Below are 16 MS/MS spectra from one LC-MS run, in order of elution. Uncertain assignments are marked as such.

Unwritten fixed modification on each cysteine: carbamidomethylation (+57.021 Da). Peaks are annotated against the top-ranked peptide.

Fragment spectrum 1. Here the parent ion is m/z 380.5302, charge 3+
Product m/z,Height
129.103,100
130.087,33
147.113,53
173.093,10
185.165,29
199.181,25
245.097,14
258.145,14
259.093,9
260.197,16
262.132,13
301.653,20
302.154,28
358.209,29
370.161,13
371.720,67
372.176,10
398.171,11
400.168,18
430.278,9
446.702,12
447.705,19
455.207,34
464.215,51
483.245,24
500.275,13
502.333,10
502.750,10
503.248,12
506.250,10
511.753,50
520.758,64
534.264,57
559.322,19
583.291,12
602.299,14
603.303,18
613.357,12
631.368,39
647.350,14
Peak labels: -
Top hit: no confident match
Measured neutral mass: 1138.569 Da

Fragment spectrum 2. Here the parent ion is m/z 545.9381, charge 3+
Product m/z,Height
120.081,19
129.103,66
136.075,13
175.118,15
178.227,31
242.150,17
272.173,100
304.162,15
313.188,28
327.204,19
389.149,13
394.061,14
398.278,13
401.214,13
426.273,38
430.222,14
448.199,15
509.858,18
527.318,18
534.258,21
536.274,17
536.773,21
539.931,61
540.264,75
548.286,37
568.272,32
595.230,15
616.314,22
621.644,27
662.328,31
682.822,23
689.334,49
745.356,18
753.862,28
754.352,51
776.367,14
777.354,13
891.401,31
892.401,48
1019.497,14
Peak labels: 175.118 -> y1, 272.173 -> y2, 401.214 -> y3, 548.286 -> y4, 662.328 -> y5, 776.367 -> y6, 891.401 -> y7, 1019.497 -> y8, 689.334 -> y11++, 753.862 -> y12++, 616.314 -> b5, 430.222 -> b7++, 539.931 -> prec-NH3+++, 389.149 -> internal ECV, 120.081 -> Imm-F, 540.264 -> prec-NH3+++ isotope, 892.401 -> y7 isotope
Top hit: KECVVKDNNFEPR at M+1, confident
Elemental formula: C69H111N21O23S; Backbone bonds with an ion: 10 of 12; Measured neutral mass: 1634.792 Da (M+1 peak)

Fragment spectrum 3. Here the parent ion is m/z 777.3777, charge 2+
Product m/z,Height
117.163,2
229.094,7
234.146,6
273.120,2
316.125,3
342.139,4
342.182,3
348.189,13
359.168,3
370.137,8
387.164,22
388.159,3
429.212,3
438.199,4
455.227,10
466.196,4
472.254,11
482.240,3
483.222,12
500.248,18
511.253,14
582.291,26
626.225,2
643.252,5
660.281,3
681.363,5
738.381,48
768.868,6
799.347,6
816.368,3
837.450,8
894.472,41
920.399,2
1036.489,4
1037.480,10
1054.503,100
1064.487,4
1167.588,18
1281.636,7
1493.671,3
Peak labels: 234.146 -> y2, 348.189 -> y3, 511.253 -> y4, 582.291 -> y5, 681.363 -> y6, 738.381 -> y7, 837.450 -> y8, 894.472 -> y9, 1054.503 -> y10, 1167.588 -> y11, 1281.636 -> y12, 273.120 -> b3, 387.164 -> b4, 500.248 -> b5, 660.281 -> b6, 816.368 -> b8, 1036.489 -> y10-H2O, 1037.480 -> y10-NH3, 370.137 -> b4-NH3, 482.240 -> b5-H2O, 483.222 -> b5-NH3, 643.252 -> b6-NH3, 799.347 -> b8-NH3, 359.168 -> a4, 472.254 -> a5, 768.868 -> prec-NH3++, 229.094 -> internal NN, 316.125 -> internal SNN, 429.212 -> internal SNNI
Top hit: ASNNICGVGVAYNSK, confident
Elemental formula: C64H104N20O23S; Backbone bonds with an ion: 11 of 14; Measured neutral mass: 1552.741 Da

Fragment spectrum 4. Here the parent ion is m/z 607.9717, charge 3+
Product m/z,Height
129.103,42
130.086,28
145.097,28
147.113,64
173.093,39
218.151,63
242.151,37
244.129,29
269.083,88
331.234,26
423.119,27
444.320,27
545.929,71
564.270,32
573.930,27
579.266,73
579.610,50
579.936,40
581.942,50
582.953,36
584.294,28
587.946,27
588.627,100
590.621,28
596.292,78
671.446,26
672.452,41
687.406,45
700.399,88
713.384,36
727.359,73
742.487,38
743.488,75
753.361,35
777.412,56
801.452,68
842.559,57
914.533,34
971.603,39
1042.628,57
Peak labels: -
Top hit: none found
Measured neutral mass: 1820.893 Da

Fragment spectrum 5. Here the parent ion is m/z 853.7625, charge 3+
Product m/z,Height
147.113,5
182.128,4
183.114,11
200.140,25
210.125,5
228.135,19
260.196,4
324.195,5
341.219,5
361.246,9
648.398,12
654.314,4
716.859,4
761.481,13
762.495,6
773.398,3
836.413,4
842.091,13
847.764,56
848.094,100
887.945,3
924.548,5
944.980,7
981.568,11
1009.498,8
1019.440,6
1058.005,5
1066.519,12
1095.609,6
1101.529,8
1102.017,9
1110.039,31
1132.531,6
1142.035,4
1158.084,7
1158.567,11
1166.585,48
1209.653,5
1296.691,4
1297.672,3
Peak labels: -
Top hit: no reliable match
Measured neutral mass: 2558.266 Da

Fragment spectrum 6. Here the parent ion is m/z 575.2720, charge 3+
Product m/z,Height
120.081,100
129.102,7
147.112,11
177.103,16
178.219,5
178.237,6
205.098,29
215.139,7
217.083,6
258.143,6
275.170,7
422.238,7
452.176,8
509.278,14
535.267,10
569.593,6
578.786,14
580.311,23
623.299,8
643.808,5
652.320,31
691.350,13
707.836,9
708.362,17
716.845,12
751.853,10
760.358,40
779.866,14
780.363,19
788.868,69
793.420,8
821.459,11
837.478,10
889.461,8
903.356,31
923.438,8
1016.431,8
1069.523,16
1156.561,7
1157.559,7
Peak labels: 147.112 -> y1, 275.170 -> y2, 422.238 -> y3, 509.278 -> y4, 580.311 -> y5, 708.362 -> y6, 821.459 -> y7, 1069.523 -> y9, 535.267 -> y9++, 1156.561 -> y10, 578.786 -> y10++, 652.320 -> y11++, 716.845 -> y12++, 760.358 -> y13++, 788.868 -> y14++, 205.098 -> b2, 903.356 -> b8, 1016.431 -> b9, 129.102 -> y1-H2O, 258.143 -> y2-NH3, 691.350 -> y6-NH3, 643.808 -> y11-NH3++, 707.836 -> y12-H2O++, 751.853 -> y13-NH3++, 779.866 -> y14-H2O++, 780.363 -> y14-NH3++, 177.103 -> a2, 569.593 -> prec-NH3+++, 217.083 -> internal SE, 120.081 -> Imm-F, 1157.559 -> y10 isotope
Top hit: FGSEFSPELQASFQK and a sodium ion in place of a proton (+21.982 Da), position not fixed by the fragments, probable
Measured neutral mass: 1722.794 Da

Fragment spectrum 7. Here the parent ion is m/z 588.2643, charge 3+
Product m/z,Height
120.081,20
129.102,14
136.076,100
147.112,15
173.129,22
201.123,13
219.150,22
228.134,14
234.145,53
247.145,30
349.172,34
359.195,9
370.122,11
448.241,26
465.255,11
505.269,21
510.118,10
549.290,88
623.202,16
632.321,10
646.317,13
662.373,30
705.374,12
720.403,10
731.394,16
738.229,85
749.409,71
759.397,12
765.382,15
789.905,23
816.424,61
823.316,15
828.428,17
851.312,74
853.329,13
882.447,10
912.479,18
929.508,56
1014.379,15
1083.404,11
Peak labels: 147.112 -> y1, 234.145 -> y2, 349.172 -> y3, 448.241 -> y4, 549.290 -> y5, 662.373 -> y6, 749.409 -> y7, 912.479 -> y8, 228.134 -> b2, 510.118 -> b4, 623.202 -> b5, 738.229 -> b6, 851.312 -> b7, 1014.379 -> b8, 129.102 -> y1-H2O, 731.394 -> y7-H2O, 1083.404 -> b9-H2O, 823.316 -> a7, 173.129 -> internal SL-CO, 201.123 -> internal SL, 505.269 -> internal IDIY, 136.076 -> Imm-Y
Top hit: VQNDIDIYSLTVDSK, carrying an iron(III) ion in place of three protons (+52.911 Da) at an undetermined site, probable
Measured neutral mass: 1761.771 Da

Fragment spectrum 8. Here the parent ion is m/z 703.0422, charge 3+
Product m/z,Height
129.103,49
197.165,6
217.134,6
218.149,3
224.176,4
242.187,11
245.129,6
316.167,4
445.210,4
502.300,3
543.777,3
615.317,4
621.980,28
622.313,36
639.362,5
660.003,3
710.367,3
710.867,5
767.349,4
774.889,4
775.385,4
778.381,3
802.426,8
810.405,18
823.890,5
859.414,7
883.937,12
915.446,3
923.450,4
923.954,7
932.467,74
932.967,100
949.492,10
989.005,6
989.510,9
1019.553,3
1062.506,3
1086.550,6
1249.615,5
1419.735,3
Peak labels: 218.149 -> y2, 502.300 -> y5, 639.362 -> y6, 802.426 -> y7, 949.492 -> y8, 1086.550 -> y9, 543.777 -> y9++, 1249.615 -> y10, 1419.735 -> y12, 710.367 -> y12++, 774.889 -> y13++, 810.405 -> y14++, 883.937 -> y15++, 932.467 -> y16++, 621.980 -> y16+++, 989.005 -> y17++, 242.187 -> b2, 1019.553 -> b9, 859.414 -> b14++, 129.103 -> y1-H2O, 923.450 -> y16-H2O++, 923.954 -> y16-NH3++, 224.176 -> b2-H2O, 217.134 -> internal PF-CO, 245.129 -> internal PF, 316.167 -> internal PFA, 445.210 -> internal PFAE, 615.317 -> internal PFAEGL, 622.313 -> y16+++ isotope, 710.867 -> y12++ isotope, 775.385 -> y13++ isotope, 932.967 -> y16++ isotope, 989.510 -> y17++ isotope
Top hit: KLPFAEGLYHFYHNGLAK at M+2, confident
Elemental formula: C102H145N25O24; Backbone bonds with an ion: 14 of 17; Measured neutral mass: 2106.105 Da (M+2 peak)

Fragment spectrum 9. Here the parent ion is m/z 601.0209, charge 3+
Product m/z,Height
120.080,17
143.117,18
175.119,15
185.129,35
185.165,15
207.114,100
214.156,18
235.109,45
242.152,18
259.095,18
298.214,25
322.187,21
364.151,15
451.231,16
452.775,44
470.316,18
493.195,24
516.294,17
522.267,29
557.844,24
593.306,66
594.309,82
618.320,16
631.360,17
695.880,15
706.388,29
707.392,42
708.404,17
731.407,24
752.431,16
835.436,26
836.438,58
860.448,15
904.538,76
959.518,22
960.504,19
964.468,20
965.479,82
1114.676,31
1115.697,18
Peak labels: 175.119 -> y1, 470.316 -> y4, 708.404 -> y6, 904.538 -> y8, 452.775 -> y8++, 1114.676 -> y10, 557.844 -> y10++, 631.360 -> y11++, 695.880 -> y12++, 752.431 -> y13++, 185.129 -> b2, 298.214 -> b3
Top hit: IALLEM[Oxidation]PLPVTHPVVR, confident
Elemental formula: C83H141N21O21S; Backbone bonds with an ion: 9 of 15; Measured neutral mass: 1800.041 Da

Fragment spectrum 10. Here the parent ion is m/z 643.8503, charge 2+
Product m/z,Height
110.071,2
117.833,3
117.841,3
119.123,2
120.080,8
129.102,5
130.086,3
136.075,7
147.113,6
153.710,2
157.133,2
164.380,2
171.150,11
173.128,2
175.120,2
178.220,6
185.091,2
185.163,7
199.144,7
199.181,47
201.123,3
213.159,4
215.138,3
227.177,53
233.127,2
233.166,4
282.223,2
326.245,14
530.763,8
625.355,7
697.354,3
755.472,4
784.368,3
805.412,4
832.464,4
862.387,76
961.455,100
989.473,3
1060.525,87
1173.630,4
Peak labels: 147.113 -> y1, 862.387 -> y8, 961.455 -> y9, 1060.525 -> y10, 530.763 -> y10++, 1173.630 -> y11, 227.177 -> b2, 326.245 -> b3, 129.102 -> y1-H2O, 130.086 -> y1-NH3, 199.181 -> a2, 171.150 -> internal VV-CO, 185.163 -> internal LV-CO, 199.144 -> internal VV, 213.159 -> internal LV
Top hit: ILVVADN[Deamidated]NKDGK, unlikely; else ILVVADNN[Deamidated]KDGK, unlikely
Measured neutral mass: 1285.686 Da

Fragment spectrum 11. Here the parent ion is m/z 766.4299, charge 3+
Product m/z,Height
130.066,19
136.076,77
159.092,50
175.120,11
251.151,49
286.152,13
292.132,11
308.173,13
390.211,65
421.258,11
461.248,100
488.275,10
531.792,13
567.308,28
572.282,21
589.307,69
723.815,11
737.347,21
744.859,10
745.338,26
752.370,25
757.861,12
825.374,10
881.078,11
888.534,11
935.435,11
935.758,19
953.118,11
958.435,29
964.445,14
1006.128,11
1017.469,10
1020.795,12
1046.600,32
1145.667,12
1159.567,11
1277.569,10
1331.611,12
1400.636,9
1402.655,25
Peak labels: 175.120 -> y1, 488.275 -> y4, 888.534 -> y8, 1046.600 -> y10, 1145.667 -> y11, 390.211 -> b7++, 286.152 -> y2-H2O, 531.792 -> b10-H2O++, 567.308 -> b11-H2O++
Top hit: RGDLHVTLTSAVGTSTVLLAER at M+1, possible
Measured neutral mass: 2296.268 Da (M+1 peak)

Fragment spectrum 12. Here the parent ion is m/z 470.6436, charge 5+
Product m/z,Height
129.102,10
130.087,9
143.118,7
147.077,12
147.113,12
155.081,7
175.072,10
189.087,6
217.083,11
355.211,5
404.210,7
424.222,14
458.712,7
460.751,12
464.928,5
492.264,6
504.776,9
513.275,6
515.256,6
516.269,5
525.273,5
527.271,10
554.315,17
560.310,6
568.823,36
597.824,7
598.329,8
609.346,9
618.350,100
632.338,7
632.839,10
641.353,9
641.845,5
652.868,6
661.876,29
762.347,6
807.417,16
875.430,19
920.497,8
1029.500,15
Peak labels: 147.113 -> y1, 355.211 -> y3, 492.264 -> y4, 807.417 -> y7, 404.210 -> y7++, 920.497 -> y8, 460.751 -> y8++, 525.273 -> y9++, 762.347 -> b7, 875.430 -> b8, 1029.500 -> b10, 515.256 -> b10++, 129.102 -> y1-H2O, 130.087 -> y1-NH3, 516.269 -> y9-H2O++, 143.118 -> a2
Top hit: AVEHLD[Dehydrated]DLPGALSELSDLHAHK, unlikely; else AVEHLDD[Dehydrated]LPGALSELSDLHAHK, unlikely; else AVE[Dehydrated]HLDDLPGALSELSDLHAHK, unlikely
Measured neutral mass: 2348.182 Da

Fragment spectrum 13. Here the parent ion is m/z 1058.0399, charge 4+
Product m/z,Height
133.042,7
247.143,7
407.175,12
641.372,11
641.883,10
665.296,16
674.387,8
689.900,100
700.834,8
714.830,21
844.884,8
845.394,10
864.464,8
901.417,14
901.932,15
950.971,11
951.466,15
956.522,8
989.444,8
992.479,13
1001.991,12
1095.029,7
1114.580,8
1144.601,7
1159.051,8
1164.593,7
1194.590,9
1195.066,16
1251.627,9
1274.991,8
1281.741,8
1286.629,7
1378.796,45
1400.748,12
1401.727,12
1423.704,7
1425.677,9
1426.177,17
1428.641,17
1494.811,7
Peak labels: 674.387 -> y6, 1281.741 -> y11, 641.372 -> y11++, 1378.796 -> y12, 689.900 -> y12++, 864.464 -> y15++, 956.522 -> y17++, 1400.748 -> y24++, 247.143 -> b2, 407.175 -> b3, 989.444 -> b9, 665.296 -> b12++, 1428.641 -> b13, 714.830 -> b13++, 844.884 -> b15++, 950.971 -> b17++, 1159.051 -> b20++, 1286.629 -> b23++, 1425.677 -> b25++, 992.479 -> b18-H2O++, 133.042 -> Imm-C(cam), 951.466 -> b17++ isotope, 1426.177 -> b25++ isotope
Top hit: VFCPGPHGHPDQVPYIVTWEALAYDPPPWVKPFVSPK at M+1, probable
Elemental formula: C204H287N47O50S; Backbone bonds with an ion: 13 of 36; Measured neutral mass: 4228.130 Da (M+1 peak)

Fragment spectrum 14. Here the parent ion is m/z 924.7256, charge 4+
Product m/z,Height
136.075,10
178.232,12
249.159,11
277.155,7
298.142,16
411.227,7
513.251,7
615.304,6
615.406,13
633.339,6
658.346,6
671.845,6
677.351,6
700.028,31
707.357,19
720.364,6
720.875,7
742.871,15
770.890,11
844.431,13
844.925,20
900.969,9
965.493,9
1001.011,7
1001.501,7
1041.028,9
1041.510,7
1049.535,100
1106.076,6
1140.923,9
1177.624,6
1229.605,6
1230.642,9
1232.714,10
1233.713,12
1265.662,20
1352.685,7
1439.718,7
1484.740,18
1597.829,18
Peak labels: 513.251 -> y4, 1265.662 -> y11, 633.339 -> y11++, 1352.685 -> y12, 1439.718 -> y13, 720.364 -> y13++, 770.890 -> y14++, 844.431 -> y15++, 900.969 -> y16++, 965.493 -> y17++, 1001.011 -> y18++, 1049.535 -> y19++, 700.028 -> y19+++, 1106.076 -> y20++, 277.155 -> b2, 615.304 -> b11++, 671.845 -> b12++, 707.357 -> b13++, 1484.740 -> b14, 742.871 -> b14++, 1597.829 -> b15, 1041.028 -> y19-NH3++, 249.159 -> a2, 298.142 -> internal PAE, 411.227 -> internal LPAE, 136.075 -> Imm-Y
Top hit: YLESLDLSHNGLAALPAEIFTSSPLSDINLSHNR at M+1, probable
Elemental formula: C163H256N44O54; Backbone bonds with an ion: 15 of 33; Measured neutral mass: 3694.873 Da (M+1 peak)

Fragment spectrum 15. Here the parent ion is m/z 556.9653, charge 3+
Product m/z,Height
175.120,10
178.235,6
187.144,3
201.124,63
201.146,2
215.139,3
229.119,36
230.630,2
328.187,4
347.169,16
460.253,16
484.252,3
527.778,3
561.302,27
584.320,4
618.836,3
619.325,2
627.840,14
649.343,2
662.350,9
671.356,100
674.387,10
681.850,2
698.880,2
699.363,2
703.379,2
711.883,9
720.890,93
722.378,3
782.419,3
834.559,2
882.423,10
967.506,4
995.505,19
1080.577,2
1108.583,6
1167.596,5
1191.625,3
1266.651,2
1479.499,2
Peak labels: -
Top hit: no peptide assigned
Measured neutral mass: 1667.874 Da

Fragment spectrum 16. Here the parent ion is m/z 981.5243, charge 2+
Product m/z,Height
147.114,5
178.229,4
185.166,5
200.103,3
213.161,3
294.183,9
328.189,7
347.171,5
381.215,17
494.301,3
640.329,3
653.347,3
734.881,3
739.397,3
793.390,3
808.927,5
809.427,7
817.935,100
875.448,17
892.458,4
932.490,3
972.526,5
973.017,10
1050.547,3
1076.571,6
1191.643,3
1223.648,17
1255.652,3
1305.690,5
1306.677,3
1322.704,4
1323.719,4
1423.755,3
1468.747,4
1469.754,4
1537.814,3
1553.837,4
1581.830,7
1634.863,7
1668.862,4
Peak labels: -
Top hit: no reliable match
Measured neutral mass: 1961.034 Da

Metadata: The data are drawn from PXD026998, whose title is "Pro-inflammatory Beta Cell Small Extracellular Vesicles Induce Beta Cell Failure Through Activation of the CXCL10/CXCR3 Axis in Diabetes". This sample is of Mus musculus origin. Sample details: strain: MIN6; material: small extracellular vesicles from beta cells. Digestion of the proteins employed trypsin. For these measurements the instrument was Orbitrap Fusion Lumos and fragmentation was done by HCD.